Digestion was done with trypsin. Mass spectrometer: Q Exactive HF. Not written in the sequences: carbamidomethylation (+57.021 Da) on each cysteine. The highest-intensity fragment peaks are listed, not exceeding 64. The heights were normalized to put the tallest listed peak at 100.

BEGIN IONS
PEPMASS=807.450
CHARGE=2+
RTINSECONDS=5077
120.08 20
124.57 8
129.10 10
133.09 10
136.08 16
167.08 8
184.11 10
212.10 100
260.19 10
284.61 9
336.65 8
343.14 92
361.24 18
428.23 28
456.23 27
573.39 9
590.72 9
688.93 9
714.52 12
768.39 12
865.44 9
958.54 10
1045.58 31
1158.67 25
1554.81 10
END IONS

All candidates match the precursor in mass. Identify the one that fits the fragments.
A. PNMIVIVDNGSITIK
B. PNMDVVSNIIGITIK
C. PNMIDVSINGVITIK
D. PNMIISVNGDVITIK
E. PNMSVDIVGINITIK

D
For the b and y ions, the match counts are 6 for A, 4 for B, 7 for C, 9 for D and 4 for E.

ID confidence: 99%
Ions assigned: {"212.10": "b2", "343.14": "b3", "1045.58": "y10", "428.23": "a4", "456.23": "b4", "1158.67": "y11", "361.24": "y3", "958.54": "y9", "129.10": "y1-H2O", "184.11": "a2", "260.19": "y2", "573.39": "y5"}